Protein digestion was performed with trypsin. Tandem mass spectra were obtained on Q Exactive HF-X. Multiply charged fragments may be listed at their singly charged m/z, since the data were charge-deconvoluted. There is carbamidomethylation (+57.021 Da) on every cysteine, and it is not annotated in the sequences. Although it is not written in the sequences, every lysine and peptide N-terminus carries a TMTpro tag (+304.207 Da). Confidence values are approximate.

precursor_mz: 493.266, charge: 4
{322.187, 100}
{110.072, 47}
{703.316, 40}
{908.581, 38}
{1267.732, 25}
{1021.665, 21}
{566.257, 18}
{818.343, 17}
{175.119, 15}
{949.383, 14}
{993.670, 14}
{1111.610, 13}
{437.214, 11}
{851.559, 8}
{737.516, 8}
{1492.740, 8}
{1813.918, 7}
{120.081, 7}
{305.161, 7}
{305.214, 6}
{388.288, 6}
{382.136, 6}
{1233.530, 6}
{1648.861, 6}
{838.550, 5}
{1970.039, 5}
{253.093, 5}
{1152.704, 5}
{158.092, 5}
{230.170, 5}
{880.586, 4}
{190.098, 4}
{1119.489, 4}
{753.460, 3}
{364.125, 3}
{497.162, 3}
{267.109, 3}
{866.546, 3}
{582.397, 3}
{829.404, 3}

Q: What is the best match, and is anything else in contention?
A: KNGLMDHEDFR
Estimated probability: 0.99

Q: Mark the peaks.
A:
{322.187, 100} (y2+)
{110.072, 47} (immonium H)
{703.316, 40} (y5+)
{908.581, 38} (b3+)
{1267.732, 25} (b6+)
{1021.665, 21} (b4+)
{566.257, 18} (y4+)
{818.343, 17} (y6+)
{175.119, 15} (y1+)
{949.383, 14} (y7+)
{993.670, 14} (a4+)
{1111.610, 13} (unknown)
{437.214, 11} (y3+)
{851.559, 8} (b2+)
{737.516, 8} (b1+)
{1492.740, 8} (unknown)
{1813.918, 7} (unknown)
{120.081, 7} (immonium F)
{305.161, 7} (y2-NH3+)
{305.214, 6} (intact tag)
{388.288, 6} (unknown)
{382.136, 6} (DHE internal)
{1233.530, 6} (y10+)
{1648.861, 6} (b9+)
{838.550, 5} (unknown)
{1970.039, 5} (prec+)
{253.093, 5} (DH internal)
{1152.704, 5} (b5+)
{158.092, 5} (y1-NH3+)
{230.170, 5} (unknown)
{880.586, 4} (a3+)
{190.098, 4} (unknown)
{1119.489, 4} (y9+)
{753.460, 3} (unknown)
{364.125, 3} (DHE-H2O internal)
{497.162, 3} (DHED internal)
{267.109, 3} (HE internal)
{866.546, 3} (unknown)
{582.397, 3} (unknown)
{829.404, 3} (unknown)

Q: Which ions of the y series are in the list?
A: y1, y2, y3, y4, y5, y6, y7, y9 and y10.

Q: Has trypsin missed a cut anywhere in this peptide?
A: 1 left uncut: after K1.

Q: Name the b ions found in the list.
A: b1, b2, b3, b4, b5, b6 and b9.

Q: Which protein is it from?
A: Alpha-actinin-2 (LOC103049266, A0A9F2WJN7), residues 697 to 707.